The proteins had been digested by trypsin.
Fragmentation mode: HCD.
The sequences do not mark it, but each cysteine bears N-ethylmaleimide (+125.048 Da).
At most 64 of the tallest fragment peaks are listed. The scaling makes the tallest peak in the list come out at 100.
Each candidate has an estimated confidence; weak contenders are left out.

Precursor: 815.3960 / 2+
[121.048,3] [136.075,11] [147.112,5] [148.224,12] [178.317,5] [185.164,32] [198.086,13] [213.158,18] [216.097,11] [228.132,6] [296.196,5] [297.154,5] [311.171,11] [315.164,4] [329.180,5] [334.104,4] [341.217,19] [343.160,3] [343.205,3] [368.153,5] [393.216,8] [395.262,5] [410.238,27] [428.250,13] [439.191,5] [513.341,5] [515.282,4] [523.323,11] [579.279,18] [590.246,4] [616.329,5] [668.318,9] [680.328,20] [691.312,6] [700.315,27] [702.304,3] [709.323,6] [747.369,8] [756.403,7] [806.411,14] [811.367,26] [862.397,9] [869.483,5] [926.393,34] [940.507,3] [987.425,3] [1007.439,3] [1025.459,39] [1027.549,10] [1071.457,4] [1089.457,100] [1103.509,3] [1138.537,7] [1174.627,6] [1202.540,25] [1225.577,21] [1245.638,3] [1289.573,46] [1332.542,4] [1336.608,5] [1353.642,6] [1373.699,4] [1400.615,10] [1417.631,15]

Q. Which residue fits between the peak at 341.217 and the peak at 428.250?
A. The residue matching the gap of 87.033 is serine (S), residue mass 87.032.

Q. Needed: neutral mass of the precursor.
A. The calculation (m/z − 1.00728) × 2 returns 1628.777 Da.

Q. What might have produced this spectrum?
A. IVQSIYDMTGEM(ox)VK
Assignment confidence: very high

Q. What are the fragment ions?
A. 136.075 -> immonium Y, 147.112 -> y1, 185.164 -> a2, 198.086 -> QS-H2O internal, 213.158 -> b2, 216.097 -> QS internal, 228.132 -> VQ internal, 297.154 -> VQS-H2O internal, 311.171 -> QSI-H2O internal, 315.164 -> VQS internal, 329.180 -> QSI internal, 334.104 -> GEM(ox) internal, 341.217 -> b3, 393.216 -> y3, 410.238 -> b4-H2O, 428.250 -> b4, 515.282 -> y5-CH4SO, 523.323 -> b5-H2O, 579.279 -> y5, 616.329 -> y6-CH4SO, 680.328 -> y6, 700.315 -> y12-H2O^2+, 709.323 -> y12^2+, 747.369 -> y7-CH4SO, 811.367 -> y7, 862.397 -> y8-CH4SO, 926.393 -> y8, 1025.459 -> y9-CH4SO, 1089.457 -> y9, 1138.537 -> y10-CH4SO, 1202.540 -> y10, 1225.577 -> y11-CH4SO, 1289.573 -> y11, 1400.615 -> y12-NH3, 1417.631 -> y12

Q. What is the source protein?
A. Calcium-binding protein NCS-1 (Rt10032_c19g6230, A0A511KPB7, Rhodotorula toruloides), residues 143 to 156; it is shared, with other genes numbering 2.

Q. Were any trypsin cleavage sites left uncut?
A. No site was missed.

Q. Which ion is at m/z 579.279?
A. You are looking at y5 at m/z 579.279, which corresponds to the last 5 residues (GEMVK), charge 1+.

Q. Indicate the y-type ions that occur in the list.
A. y1, y3, y5, y6, y7, y8, y9, y10, y11 and y12.